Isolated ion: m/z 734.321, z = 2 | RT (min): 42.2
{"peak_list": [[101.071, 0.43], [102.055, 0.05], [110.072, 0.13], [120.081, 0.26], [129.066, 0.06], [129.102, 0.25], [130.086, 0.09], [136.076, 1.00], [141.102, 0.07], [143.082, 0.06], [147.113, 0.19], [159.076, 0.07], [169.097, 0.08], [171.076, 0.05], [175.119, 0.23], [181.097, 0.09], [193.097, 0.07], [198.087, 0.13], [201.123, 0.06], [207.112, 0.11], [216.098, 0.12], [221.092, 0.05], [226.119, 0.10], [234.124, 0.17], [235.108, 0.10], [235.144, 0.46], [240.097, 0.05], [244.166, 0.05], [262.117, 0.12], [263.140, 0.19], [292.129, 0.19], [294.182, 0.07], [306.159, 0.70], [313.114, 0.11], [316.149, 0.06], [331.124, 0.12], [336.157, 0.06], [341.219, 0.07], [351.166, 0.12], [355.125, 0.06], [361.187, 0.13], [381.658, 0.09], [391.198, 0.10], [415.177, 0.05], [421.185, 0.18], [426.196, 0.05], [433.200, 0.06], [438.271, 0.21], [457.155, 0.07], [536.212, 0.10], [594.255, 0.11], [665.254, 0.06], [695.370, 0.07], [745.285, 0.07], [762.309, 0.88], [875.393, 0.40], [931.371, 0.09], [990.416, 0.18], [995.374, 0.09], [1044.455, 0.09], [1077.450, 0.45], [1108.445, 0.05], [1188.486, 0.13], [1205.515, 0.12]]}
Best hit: VYQSDLPEDDMR, probability 99%
Modified residues: none | Chemical formula: C61H94N16O24S | Theoretical neutral mass: 1466.6348 Da | Matched intensity: 66% | Cleavages seen: 10 of 11 | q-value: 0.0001 | From protein: Calcium binding EF-hand protein (NUCB1, O16124) | Residues: 271-282 | Species: Drosophila melanogaster
Assignments:
immonium Q	101.071
immonium E	102.055
immonium Y	136.076
y1+	175.119
int(QS-H2O)	198.087
int(QS)	216.098
a2+	235.144
b2+	263.140
int(YQ)	292.129
y2+	306.159
int(QSD-H2O)	313.114
int(SDL)	316.149
int(QSD)	331.124
y6++	381.658
b3+	391.198
y3+	421.185
int(PEDD)	457.155
y4+	536.212
y10-H2O++	594.255
y5+	665.254
y6-NH3+	745.285
y6+	762.309
y7+	875.393
y8+	990.416
y9+	1077.450
y10-NH3+	1188.486
y10+	1205.515

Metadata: Taxonomy: Drosophila melanogaster. Digestion protease: trypsin. The spectra come from Q Exactive, and fragmentation was by HCD.